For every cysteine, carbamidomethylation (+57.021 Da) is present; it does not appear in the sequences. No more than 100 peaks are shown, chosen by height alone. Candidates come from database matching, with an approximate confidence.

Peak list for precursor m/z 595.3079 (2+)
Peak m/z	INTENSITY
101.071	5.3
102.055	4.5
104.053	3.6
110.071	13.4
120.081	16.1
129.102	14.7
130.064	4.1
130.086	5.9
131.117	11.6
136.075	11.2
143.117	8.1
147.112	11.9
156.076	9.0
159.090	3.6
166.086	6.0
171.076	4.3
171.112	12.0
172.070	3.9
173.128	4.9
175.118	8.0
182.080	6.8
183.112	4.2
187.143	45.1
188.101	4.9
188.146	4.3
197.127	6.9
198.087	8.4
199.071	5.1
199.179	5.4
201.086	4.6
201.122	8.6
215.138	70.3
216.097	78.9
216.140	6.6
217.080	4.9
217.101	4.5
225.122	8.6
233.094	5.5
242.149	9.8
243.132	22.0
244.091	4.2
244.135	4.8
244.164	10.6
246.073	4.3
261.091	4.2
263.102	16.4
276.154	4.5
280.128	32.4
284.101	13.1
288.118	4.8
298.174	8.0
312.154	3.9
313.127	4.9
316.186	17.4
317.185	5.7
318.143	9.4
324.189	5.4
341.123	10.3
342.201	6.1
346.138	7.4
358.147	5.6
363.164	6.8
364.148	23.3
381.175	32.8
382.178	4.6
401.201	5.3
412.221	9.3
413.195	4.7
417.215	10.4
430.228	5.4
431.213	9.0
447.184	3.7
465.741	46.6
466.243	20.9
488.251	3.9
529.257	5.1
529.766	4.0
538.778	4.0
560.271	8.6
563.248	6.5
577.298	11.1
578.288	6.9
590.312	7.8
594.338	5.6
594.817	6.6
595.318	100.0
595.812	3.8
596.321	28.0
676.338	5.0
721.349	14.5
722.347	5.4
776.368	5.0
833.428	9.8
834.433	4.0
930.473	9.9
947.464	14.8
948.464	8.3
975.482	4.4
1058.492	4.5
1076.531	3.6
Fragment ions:
y1+ 147.112
y2+ 244.164
y5+ 563.248
y6+ 676.338
y10+ 1076.531
y10++ 538.778
b2+ 201.122
b4+ 401.201
y1-H2O+ 129.102
y1-NH3+ 130.086
y10-H2O++ 529.766
b2-H2O+ 183.112
b3-H2O+ 312.154
a2+ 173.128
immonium E 102.055
immonium M 104.053
What it could be: {"ISEALIGM(ox)DPK": "90%"}
Modified residues: oxidation on M8
Chemical formula: C51H88N12O18S
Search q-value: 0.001
Observed mass: 1188.601 Da
Order not fixed by the main ion series: E3-A4, G7-D9

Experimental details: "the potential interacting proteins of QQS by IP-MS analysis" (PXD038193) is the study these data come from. This sample is of Arabidopsis thaliana origin. The protease here was trypsin. These are HCD spectra acquired on LTQ.